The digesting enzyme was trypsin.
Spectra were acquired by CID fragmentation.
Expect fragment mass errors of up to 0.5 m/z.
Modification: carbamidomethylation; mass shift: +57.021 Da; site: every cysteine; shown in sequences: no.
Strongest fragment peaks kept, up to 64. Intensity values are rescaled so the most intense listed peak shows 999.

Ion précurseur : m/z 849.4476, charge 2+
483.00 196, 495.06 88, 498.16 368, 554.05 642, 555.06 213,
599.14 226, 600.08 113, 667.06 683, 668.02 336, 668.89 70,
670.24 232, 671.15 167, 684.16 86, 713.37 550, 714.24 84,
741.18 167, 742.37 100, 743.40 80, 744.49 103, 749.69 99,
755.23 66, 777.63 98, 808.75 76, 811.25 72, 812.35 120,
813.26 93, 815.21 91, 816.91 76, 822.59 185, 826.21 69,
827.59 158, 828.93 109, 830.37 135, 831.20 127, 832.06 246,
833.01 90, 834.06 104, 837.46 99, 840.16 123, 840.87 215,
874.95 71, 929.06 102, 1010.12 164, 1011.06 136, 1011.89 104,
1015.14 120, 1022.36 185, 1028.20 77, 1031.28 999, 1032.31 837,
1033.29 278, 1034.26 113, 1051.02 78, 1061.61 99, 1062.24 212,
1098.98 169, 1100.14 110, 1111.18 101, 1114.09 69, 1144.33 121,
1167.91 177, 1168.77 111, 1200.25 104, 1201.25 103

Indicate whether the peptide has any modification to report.
Yes, the peptide has cyclisation to pyroglutamate on the N-terminus.

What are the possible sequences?
(-17.03)-QQQDALPTYATPILR
Certainty: 95%

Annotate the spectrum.
m/z 483.00: b4
m/z 498.16: y4
m/z 554.05: b5
m/z 555.06: b5 13C
m/z 599.14: y5
m/z 600.08: y5 13C
m/z 667.06: b6
m/z 668.02: b6 13C
m/z 670.24: y6
m/z 840.16: p-H2O++
m/z 1028.20: b9
m/z 1031.28: y9

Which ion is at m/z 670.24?
Identity of m/z 670.24: y6 - the last 6 residues (ATPILR), charge 1+.

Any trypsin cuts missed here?
None were missed.